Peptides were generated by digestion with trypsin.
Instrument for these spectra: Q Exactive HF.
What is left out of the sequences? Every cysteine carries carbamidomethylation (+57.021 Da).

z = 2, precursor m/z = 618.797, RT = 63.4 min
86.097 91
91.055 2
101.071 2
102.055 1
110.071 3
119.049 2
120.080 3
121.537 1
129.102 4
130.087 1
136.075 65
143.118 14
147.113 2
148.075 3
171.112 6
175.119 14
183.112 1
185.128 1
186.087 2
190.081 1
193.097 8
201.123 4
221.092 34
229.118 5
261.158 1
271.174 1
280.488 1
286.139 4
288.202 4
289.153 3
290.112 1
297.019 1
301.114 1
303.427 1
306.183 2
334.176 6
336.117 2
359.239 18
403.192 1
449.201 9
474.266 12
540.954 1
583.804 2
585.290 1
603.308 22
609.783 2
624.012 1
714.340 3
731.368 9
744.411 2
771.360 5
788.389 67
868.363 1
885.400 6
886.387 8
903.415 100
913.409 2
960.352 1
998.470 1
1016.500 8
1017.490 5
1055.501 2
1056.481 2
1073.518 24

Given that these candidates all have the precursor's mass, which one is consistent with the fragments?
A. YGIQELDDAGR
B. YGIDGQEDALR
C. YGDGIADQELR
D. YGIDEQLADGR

B.

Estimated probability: 99%
Labelled peaks:
- 86.097: immonium L/I
- 101.071: immonium Q
- 102.055: immonium E
- 136.075: immonium Y
- 143.118: internal GI-28
- 171.112: internal GI
- 175.119: y1
- 185.128: internal AL
- 186.087: internal GQ
- 193.097: a2
- 201.123: internal ID-28
- 221.092: b2
- 229.118: internal ID
- 271.174: y2-17
- 286.139: internal GID
- 288.202: y2
- 301.114: internal DGQ
- 306.183: a3
- 334.176: b3
- 359.239: y3
- 449.201: b4
- 474.266: y4
- 603.308: y5
- 714.340: y6-17
- 731.368: y6
- 771.360: y7-17
- 788.389: y7
- 885.400: y8-18
- 886.387: y8-17
- 903.415: y8
- 1016.500: y9
- 1055.501: y10-18
- 1073.518: y10